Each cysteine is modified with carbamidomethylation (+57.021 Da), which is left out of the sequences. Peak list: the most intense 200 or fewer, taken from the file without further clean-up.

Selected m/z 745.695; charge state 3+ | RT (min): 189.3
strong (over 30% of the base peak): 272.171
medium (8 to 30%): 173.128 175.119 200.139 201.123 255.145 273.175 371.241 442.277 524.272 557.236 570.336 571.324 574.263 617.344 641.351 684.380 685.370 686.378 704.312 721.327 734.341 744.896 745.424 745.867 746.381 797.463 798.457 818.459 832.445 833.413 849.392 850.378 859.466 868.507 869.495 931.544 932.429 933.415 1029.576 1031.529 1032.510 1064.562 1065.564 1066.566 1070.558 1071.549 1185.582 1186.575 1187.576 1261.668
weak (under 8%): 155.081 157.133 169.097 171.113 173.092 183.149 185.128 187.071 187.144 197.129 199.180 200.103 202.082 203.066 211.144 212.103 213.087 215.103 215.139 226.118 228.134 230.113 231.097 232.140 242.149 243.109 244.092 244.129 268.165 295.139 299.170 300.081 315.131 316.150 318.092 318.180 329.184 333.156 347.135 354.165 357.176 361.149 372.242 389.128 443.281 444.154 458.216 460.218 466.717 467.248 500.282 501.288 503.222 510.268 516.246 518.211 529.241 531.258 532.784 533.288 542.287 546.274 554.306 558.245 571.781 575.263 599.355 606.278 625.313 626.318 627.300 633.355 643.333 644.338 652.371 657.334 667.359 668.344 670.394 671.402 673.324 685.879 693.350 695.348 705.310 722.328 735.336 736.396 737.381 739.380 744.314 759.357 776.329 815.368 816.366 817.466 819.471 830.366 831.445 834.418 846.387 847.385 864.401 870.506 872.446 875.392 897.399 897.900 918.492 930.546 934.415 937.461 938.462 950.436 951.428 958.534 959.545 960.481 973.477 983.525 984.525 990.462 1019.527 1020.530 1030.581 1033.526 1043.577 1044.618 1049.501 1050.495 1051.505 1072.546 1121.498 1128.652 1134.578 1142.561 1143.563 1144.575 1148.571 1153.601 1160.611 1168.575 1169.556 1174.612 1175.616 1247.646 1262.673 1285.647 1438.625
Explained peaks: y1 at 175.119 | b3 at 200.103 | y2-NH3 at 255.145 | int(AVP) at 268.165 | y2 at 272.171 | y2 M+1 at 273.175 | int(ALN) at 299.170 | int(DSD-H2O) at 300.081 | int(TVD) at 316.150 | int(DSD) at 318.092 | b4 at 347.135 | y3 at 371.241 | y3 M+1 at 372.242 | int(DSDA) at 389.128 | y4 at 442.277 | y4 M+1 at 443.281 | b5-NH3 at 444.154 | b6-CH4SO at 510.268 | a6 at 546.274 | b6-NH3 at 557.236 | y5 at 570.336 | b6 at 574.263 | b6 M+1 at 575.263 | b7-CH4SO at 657.334 | y6-NH3 at 667.359 | y6 at 684.380 | y13++ at 693.350 | b7-NH3 at 704.312 | b7-NH3 M+1 at 705.310 | b7 at 721.327 | b7 M+1 at 722.328 | y7 at 797.463 | b8 at 850.378 | y8 at 868.507 | b9-H2O at 933.415 | b9-H2O M+1 at 934.415 | b9 at 951.428 | y9 at 983.525 | y9 M+1 at 984.525 | b10 at 1050.495 | b10 M+1 at 1051.505 | y10 at 1070.558 | y11 at 1185.582 | b14 at 1438.625
Ranked matches: {"AAGM(+15.99)NLFQ(+0.98)TVDSDALNQAVPR": "60%", "AAGM(+15.99)NLFQTVDSDALNQAVPR at M+1": "5%", "AAGM(+15.99)N(+0.98)LFQTVDSDALNQAVPR": "5%", "something unlisted": "30%"}

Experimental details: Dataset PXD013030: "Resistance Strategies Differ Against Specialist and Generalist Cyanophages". Recorded for this sample: organism: Synechococcus; treatment: cyanophage infection. Cleavage enzyme: trypsin. Data were collected with HCD fragmentation on Q Exactive.